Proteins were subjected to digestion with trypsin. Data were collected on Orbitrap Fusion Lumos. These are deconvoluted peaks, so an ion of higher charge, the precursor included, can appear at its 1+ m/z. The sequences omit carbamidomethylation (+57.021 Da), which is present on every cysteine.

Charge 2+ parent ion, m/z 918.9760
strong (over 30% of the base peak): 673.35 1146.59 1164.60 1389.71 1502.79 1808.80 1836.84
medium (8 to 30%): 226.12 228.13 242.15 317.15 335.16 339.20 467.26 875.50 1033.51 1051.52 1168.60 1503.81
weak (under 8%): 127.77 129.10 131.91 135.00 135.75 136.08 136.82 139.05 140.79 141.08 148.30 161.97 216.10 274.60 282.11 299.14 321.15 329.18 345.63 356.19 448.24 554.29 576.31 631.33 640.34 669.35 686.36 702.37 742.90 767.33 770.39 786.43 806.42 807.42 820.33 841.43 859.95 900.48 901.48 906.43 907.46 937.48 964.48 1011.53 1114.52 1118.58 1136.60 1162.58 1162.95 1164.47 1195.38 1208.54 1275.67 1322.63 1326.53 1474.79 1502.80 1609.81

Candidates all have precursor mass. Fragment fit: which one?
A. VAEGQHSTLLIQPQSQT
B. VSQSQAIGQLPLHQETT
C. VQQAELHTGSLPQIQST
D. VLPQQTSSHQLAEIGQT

Answer: C
Number of matched b and y ions: 2 for A, 0 for B, 17 for C and 1 for D.

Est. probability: 0.99
Fragment assignments: 335.16 y(3); 448.24 y(4); 673.35 y(6); 786.43 y(7); 1168.60 y(11); 1609.81 y(15); 228.13 b(2); 356.19 b(3); 669.35 b(6); 806.42 b(7); 907.46 b(8); 964.48 b(9); 1051.52 b(10); 1164.60 b(11); 631.33 b(12)(2+); 1389.71 b(13); 1502.80 b(14); 317.15 y(3)-H2O; 1033.51 b(10)-H2O; 1146.59 b(11)-H2O; 686.36 b(13)-H2O(2+); 742.90 b(14)-H2O(2+); 807.42 b(15)-NH3(2+); 1136.60 a(11); 1474.79 a(14); 216.10 internal-QS; 226.12 internal-PQ; 242.15 internal-QI; 329.18 internal-IQS; 339.20 internal-LPQ; 467.26 internal-PQIQ; 554.29 internal-PQIQS